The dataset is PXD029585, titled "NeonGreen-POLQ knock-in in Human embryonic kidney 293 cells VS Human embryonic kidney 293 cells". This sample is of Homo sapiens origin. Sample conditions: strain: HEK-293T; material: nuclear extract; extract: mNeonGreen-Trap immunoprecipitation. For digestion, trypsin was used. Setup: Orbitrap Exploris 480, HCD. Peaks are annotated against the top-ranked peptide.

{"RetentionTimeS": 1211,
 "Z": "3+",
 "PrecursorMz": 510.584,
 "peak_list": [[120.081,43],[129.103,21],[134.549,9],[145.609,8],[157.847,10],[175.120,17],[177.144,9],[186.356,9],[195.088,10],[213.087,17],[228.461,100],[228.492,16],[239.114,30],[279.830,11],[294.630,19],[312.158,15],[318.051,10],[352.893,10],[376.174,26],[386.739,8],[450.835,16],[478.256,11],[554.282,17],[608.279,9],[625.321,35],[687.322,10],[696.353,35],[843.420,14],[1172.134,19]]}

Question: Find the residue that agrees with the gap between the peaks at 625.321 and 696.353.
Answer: The gap is 71.032, which matches alanine (A), residue mass 71.037.

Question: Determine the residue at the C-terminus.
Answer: Residue: arginine (R).

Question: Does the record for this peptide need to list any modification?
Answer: None.

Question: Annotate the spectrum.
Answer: y1 at 175.12, y4 at 554.28, y5 at 625.32, y6 at 696.35, y7 at 843.42, b2 at 239.11, b3 at 376.17, b5(2+) at 294.63, b6 at 687.32, internal PD at 213.09, internal PDV at 312.16, imm. F at 120.08

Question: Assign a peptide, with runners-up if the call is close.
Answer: THHPDVFAAQNHR
Match confidence: 99%
Competing matches: none found

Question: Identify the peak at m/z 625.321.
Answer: The signal at m/z 625.321 corresponds to y5, namely the last 5 residues (AQNHR), charge 1+.

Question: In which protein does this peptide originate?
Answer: Zinc finger and BTB domain-containing protein 40 (ZBTB40, Q9NUA8), residues 1027 to 1039.